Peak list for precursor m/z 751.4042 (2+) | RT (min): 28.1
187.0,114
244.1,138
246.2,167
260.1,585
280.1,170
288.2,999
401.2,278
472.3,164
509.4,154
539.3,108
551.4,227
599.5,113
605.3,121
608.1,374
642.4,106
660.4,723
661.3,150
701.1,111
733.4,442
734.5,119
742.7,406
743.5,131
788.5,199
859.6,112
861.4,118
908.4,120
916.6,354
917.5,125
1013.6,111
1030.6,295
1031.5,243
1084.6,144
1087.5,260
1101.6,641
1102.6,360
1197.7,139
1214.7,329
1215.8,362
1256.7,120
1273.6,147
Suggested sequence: TWLANGAKPTDTVK, probability 0.99
Formula: C67H108N18O21; Calculated mass: 1500.7936 Da; Precursor mass error: +0.1 ppm; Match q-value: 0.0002; Residues the ladder does not order: P9-T12, V13-K14
Ions assigned: 246.2 is y2, 260.1 is a2, 288.2 is b2, 401.2 is b3, 472.3 is b4, 551.4 is y11++, 608.1 is y12++, 642.4 is y6-H2O, 660.4 is y6, 661.3 is y6 M+1, 701.1 is y13++, 742.7 is precursor-H2O++, 788.5 is y7, 859.6 is y8, 916.6 is y9, 917.5 is y9 M+1, 1013.6 is y10-NH3, 1030.6 is y10, 1031.5 is y10 M+1, 1084.6 is y11-NH3, 1101.6 is y11, 1102.6 is y11 M+1, 1197.7 is y12-NH3, 1214.7 is y12, 1256.7 is b12

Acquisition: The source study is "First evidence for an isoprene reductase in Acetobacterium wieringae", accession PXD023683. An anaerobic enrichment culture dominated by Acetobacterium wieringae (with a minor Comamonas sp.) was grown on H2/bicarbonate with or without isoprene to find proteins involved in isoprene reduction to methylbutene. Label-free comparative metaproteomics of replicate cultures from both conditions was combined with metagenome-assembled genomes. The sample: organism: enrichment culture (Acetobacterium wieringae and Comamonas sp.); material: cells; medium: H2/bicarbonate minimal medium; treatment: no isoprene; time: 10 days. Proteins were digested with trypsin. Note that the data were acquired on Orbitrap Fusion Lumos with HCD fragmentation. The fragment scans are low resolution (about ±0.5 m/z).